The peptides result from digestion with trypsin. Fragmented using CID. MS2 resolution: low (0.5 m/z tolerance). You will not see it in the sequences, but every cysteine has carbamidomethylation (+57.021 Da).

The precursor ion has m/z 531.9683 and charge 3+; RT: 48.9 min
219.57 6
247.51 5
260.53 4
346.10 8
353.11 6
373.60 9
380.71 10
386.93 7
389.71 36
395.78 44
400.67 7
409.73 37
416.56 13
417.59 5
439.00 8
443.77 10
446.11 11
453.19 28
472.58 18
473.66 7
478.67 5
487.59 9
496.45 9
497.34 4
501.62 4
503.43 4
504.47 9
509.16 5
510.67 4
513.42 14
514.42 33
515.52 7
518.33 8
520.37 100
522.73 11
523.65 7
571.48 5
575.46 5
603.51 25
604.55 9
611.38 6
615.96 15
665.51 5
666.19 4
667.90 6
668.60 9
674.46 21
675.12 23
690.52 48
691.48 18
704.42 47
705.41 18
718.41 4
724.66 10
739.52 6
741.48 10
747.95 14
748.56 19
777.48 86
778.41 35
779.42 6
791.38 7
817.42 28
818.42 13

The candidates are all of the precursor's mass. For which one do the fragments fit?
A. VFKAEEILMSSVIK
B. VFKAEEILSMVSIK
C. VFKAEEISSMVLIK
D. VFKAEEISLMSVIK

Option C, VFKAEEISSMVLIK. b and y ion matches: 14 for A, 15 for B, 22 for C and 18 for D.

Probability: 99%
Fragment assignments:
mz,ion
389.71,y7++
446.11,y8++ or b4
453.19,b8++
472.58,y4
473.66,y4 isotope
496.45,b9++
575.46,b5
603.51,y5
604.55,y5 isotope
611.38,b11++
667.90,b12++
674.46,y12++
690.52,y6
691.48,y6 isotope
704.42,b6
705.41,b6 isotope
724.66,b13++
747.95,y13++
777.48,y7
778.41,y7 isotope
817.42,b7
818.42,b7 isotope